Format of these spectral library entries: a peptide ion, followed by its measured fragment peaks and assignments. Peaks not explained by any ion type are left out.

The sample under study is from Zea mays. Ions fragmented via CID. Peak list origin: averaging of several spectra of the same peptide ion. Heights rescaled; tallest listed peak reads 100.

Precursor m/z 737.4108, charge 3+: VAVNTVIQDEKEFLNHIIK
270.177	10	b3
467.254	11	b5-H2O
485.265	15	b5
624.378	12	y5
680.698	17	y17 3+
693.360	9	y11 2+
704.380	9	y18 3+
731.398	9	precursor-H2O 3+
731.727	14	precursor-NH3 3+
757.393	25	y12 2+
813.934	58	y13 2+
863.467	37	y14 2+
884.521	12	y7
913.993	48	y15 2+
962.008	14	y16-H2O 2+
962.502	27	y16-NH3 2+
971.012	100	y16 2+
1012.038	18	y17-NH3 2+
1013.560	17	y8
1020.546	67	y17 2+
1047.551	10	y18-NH3 2+
1048.057	14	y18-NH3 2+ M+1
1056.064	40	y18 2+
Confidence in the match: almost certain

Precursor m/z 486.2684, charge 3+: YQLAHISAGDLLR
292.123	9	b2
401.281	11	y3
435.262	5	LAHI internal
450.238	4	QLAH internal
476.241	3	b4
491.270	21	y9 2+
516.306	5	y4
526.787	12	y10 2+
573.326	21	y5
583.329	34	y11 2+
585.304	6	a5
596.274	3	b5-NH3
613.299	13	b5
633.326	4	b12-NH3 2+
638.352	16	y12-H2O 2+
638.846	50	y12-NH3 2+
644.362	25	y6
647.357	23	y12 2+
713.383	4	y7-H2O
714.377	3	y7-H2O M+1
731.393	100	y7
844.476	43	y8
981.535	8	y9
1052.571	6	y10
Confidence in the match: almost certain

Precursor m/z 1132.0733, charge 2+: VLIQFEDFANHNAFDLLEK
276.149	32	y2
326.237	17	b3
389.232	42	y3
454.294	33	b4
502.315	84	y4
573.367	18	a5
601.362	37	b5
617.335	51	y5
730.407	40	b6
764.410	30	y6
835.445	32	y7
845.429	52	b7
881.402	46	b15 2+
905.414	27	y15 2+
937.945	32	b16 2+
949.484	56	y8
960.932	24	y16-NH3 2+
969.443	51	y16 2+
992.496	26	b8
994.491	20	b17 2+
1025.985	70	y17 2+
1059.007	21	b18 2+
1063.533	22	b9
1086.550	36	y9
1123.054	35	precursor-H2O 2+
1123.549	100	precursor-NH3 2+
1200.585	33	y10
1271.623	26	y11
Confidence in the match: almost certain

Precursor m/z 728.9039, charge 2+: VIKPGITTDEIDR
341.250	6	b3
403.224	3	y3
532.263	6	y4
558.771	19	y10 2+
608.403	5	b6
622.818	64	y11 2+
647.292	3	y5
679.357	6	y12 2+
719.887	3	precursor-H2O 2+
720.380	4	precursor-NH3 2+
748.336	6	y6
849.385	17	y7
962.464	4	y8
1019.487	10	y9
1116.537	100	y10
1244.639	6	y11
Confidence in the match: almost certain